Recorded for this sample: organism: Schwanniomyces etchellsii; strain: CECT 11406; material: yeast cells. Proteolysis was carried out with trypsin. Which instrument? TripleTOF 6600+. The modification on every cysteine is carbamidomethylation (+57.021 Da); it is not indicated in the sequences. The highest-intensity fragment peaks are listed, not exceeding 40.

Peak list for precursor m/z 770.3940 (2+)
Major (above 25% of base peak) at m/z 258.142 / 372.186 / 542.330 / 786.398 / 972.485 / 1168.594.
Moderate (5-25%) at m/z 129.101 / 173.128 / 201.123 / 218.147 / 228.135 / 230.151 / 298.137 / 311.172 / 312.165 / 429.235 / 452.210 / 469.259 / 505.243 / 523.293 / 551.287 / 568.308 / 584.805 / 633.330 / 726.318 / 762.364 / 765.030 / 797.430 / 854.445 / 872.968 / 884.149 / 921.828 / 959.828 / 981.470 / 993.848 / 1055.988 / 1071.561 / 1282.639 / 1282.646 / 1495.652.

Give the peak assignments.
{"y2": 218.147, "y5": 542.330, "y7": 786.398, "y8": 972.485, "y9": 1071.561, "y10": 1168.594, "y10²⁺": 584.805, "y11": 1282.639, "b3": 258.142, "b4": 372.186, "b6": 568.308, "y1-H2O": 129.101, "y2-NH3": 201.123, "b5-NH3": 452.210, "b6-NH3": 551.287, "a3": 230.151, "internal-IN": 228.135, "internal-NPV": 311.172}

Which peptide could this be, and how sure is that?
* SGINPVWEDPINAK, 0.99

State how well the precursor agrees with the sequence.
theoretical_mz=770.3937; error=+0.4 ppm.

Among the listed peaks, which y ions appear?
y2, y5, y7, y8, y9, y10 and y11.